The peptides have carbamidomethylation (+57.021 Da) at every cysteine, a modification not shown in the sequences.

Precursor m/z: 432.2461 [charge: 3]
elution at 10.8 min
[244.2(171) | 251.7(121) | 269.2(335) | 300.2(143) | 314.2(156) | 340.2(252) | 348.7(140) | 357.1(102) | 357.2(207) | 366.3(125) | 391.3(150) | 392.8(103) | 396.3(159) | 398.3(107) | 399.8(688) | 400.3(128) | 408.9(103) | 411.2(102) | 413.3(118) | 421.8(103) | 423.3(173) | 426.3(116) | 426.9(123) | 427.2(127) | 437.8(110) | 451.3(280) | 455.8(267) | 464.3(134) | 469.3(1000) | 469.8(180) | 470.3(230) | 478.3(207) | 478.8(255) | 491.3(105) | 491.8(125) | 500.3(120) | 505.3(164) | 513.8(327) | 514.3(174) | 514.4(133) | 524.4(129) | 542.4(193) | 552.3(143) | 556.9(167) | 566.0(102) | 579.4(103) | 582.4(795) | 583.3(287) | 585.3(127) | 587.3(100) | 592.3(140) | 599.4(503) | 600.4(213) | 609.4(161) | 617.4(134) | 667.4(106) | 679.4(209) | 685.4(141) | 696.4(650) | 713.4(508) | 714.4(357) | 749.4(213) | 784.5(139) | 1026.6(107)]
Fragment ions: 269.2 y(2) +IH; 340.2 y(3) +A; 469.3 y(4) +E; 582.4 y(5) +L; 696.4 y(6) +N; 398.3 b(3) +RLK; 542.4 b(5) +GS; 599.4 b(6) +G; 300.2 b(6)^2; 713.4 b(7) +N; 357.2 b(7)^2; 478.3 b(9)^2 +LE; 1026.6 b(10) +A; 451.3 y(4)-H2O; 524.4 b(5)-H2O; 426.3 prec-H2O^3; 583.3 y(5) isotope; 600.4 b(6) isotope
Proposed peptide: RLKGSGNLEAIH
Confidence: 99%
Precursor error: +0.9 ppm
Matched intensity: 44%
Protein: T-complex protein 1 subunit beta (CCT2, P78371)

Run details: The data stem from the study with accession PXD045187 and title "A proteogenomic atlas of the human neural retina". Origin (species): Homo sapiens. The sample: material: neural retina; clinical group: healthy (no visual impairment). Peptides were produced with chymotrypsin as the protease. Measurements were performed with timsTOF Pro 2 as the instrument. Fragment m/z values are accurate only to about 0.5.